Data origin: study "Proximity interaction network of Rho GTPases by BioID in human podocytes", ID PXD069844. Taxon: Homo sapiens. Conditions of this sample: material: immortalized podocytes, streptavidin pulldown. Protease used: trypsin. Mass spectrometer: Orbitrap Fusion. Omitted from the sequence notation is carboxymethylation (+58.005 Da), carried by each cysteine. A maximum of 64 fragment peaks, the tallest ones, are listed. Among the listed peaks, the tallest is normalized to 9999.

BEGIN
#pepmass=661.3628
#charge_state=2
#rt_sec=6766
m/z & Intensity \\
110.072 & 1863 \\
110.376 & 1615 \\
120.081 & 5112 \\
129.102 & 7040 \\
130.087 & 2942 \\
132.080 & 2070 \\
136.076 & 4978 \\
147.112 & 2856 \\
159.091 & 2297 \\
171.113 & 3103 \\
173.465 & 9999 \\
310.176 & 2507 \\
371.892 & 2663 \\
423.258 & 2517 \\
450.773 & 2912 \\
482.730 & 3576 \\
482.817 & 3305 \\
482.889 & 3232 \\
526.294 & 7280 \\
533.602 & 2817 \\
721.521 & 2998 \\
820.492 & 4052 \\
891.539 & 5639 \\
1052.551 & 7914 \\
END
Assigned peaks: 147.112 (y1 +K) | 310.176 (y2 +Y) | 423.258 (y3 +I) | 820.492 (y7) | 891.539 (y8 +A) | 1052.551 (y9 +C) | 171.113 (b2 +LG) | 129.102 (y1-H2O) | 130.087 (y1-NH3) | 136.076 (Imm-Y)
Candidate sequences: {"LGVCANGLLIYK": "99%"}
Modifications: only the fixed ones; Calculated monoisotopic mass: 1320.7112 Da; Error: -0.1 ppm; Intensity explained: 46%; Bonds covered: 7 of 11; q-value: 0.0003; Neutral mass: 1320.711 Da; Residues whose order the peaks leave open: L1-G2, N6-L9